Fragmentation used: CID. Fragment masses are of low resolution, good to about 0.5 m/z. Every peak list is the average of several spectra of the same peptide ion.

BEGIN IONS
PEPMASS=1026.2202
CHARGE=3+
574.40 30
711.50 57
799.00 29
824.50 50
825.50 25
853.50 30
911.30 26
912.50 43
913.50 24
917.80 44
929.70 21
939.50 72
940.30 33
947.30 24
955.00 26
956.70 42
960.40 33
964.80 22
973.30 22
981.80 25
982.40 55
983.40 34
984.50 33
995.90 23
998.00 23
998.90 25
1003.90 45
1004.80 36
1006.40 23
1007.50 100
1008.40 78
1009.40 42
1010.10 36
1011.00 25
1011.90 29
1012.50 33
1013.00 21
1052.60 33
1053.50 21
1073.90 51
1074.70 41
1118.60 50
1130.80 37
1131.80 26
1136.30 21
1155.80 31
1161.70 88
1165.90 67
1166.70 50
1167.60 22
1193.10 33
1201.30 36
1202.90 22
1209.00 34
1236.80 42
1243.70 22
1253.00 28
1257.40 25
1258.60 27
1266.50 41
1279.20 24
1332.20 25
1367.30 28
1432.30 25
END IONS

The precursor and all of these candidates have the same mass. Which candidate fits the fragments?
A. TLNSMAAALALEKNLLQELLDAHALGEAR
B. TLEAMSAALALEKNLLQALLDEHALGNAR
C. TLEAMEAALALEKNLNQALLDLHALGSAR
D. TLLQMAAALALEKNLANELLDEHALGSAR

C, sequence TLEAMEAALALEKNLNQALLDLHALGSAR. For the b and y ions, the match counts are 9 for A, 7 for B, 19 for C and 6 for D.

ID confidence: 99%
Interpreted peaks: 574.40 [y6]; 711.50 [y7]; 824.50 [y8]; 825.50 [y8 13C]; 853.50 [y16++]; 917.80 [y17++]; 939.50 [y9]; 955.00 [y27+++]; 956.70 [b18++]; 973.30 [y18-H2O++]; 982.40 [y18++]; 1052.60 [y10]; 1053.50 [y10 13C]; 1130.80 [y21++]; 1165.90 [y11]; 1236.80 [y12]; 1243.70 [b12]; 1257.40 [y24-H2O++]; 1266.50 [y24++]; 1332.20 [y25++]; 1367.30 [y26++]